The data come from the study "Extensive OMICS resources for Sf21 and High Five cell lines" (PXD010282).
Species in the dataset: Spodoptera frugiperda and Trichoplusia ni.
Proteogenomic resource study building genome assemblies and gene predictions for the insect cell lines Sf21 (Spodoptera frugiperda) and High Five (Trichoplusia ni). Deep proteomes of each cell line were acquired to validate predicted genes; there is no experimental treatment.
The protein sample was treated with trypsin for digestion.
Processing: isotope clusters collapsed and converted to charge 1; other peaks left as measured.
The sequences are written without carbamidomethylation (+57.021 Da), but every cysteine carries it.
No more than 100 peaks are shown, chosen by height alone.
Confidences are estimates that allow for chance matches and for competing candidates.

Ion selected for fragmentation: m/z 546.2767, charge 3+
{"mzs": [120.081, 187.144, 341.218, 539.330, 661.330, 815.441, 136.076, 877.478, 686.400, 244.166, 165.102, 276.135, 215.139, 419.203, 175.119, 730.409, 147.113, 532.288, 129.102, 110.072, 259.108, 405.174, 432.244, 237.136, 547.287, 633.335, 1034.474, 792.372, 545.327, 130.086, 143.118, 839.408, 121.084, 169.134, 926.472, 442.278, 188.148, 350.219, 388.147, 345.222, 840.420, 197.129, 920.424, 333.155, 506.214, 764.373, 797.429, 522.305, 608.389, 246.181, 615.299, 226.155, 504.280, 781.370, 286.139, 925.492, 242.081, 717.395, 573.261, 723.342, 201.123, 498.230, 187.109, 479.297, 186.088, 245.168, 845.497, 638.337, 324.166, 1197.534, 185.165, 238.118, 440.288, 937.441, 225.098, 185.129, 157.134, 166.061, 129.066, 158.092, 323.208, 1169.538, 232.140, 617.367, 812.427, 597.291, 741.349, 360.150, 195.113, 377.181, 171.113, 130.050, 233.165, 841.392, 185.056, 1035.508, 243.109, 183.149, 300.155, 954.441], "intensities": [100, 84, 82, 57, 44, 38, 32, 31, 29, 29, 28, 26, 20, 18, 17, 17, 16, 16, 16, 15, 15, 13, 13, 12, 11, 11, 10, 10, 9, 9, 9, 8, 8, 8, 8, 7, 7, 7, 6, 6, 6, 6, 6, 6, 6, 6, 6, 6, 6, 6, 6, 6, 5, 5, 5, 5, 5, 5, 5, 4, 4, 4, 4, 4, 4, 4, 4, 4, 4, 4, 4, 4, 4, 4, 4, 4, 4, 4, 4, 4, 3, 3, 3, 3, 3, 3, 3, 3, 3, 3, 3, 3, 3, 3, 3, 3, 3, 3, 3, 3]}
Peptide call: RFDLEMQNYVPPK, 0.99
Modifications: none; Molecular formula: C74H113N19O21S; Mass error: +0.2 ppm; Backbone bonds with an ion: 10 of 12; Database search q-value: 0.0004; Measured neutral mass: 1635.808 Da
Explained peaks: 147.113 y1, 244.166 y2, 341.218 y3, 171.113 y3++, 440.288 y4, 717.395 y6, 419.203 b3, 532.288 b4, 661.330 b5, 792.372 b6, 920.424 b7, 1034.474 b8, 1197.534 b9, 129.102 y1-H2O, 130.086 y1-NH3, 226.155 y2-H2O, 323.208 y3-H2O, 633.335 a5, 764.373 a6, 1169.538 a9, 377.181 int(NYV), 120.081 F immonium, 136.076 Y immonium, 121.084 F immonium M+1, 245.168 y2 M+1